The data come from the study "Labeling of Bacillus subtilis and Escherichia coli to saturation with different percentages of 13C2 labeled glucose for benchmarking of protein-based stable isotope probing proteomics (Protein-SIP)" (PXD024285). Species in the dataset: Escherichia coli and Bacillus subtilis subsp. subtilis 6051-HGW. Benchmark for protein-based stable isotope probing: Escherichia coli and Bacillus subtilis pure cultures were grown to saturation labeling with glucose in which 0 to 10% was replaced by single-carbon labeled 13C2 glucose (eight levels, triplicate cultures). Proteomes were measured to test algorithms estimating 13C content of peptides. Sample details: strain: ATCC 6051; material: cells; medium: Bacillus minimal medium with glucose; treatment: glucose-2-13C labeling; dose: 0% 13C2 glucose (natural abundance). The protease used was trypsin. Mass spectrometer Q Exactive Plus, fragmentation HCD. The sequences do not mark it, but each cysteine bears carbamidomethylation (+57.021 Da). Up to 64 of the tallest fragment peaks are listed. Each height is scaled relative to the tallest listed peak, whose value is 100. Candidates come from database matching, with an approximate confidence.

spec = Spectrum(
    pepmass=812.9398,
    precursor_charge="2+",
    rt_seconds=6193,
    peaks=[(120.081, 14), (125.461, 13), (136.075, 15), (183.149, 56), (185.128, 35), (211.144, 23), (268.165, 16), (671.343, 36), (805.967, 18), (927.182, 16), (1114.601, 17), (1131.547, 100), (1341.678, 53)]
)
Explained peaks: {"183.149": "int PI-CO", "185.128": "b2", "211.144": "int PI", "268.165": "int AVP", "671.343": "y12 2+", "1131.547": "y10", "1341.678": "y12"}
Peptide: LAVPIGDGDNLLNWK
ID confidence: 60%
Precursor neutral mass: 1623.865 Da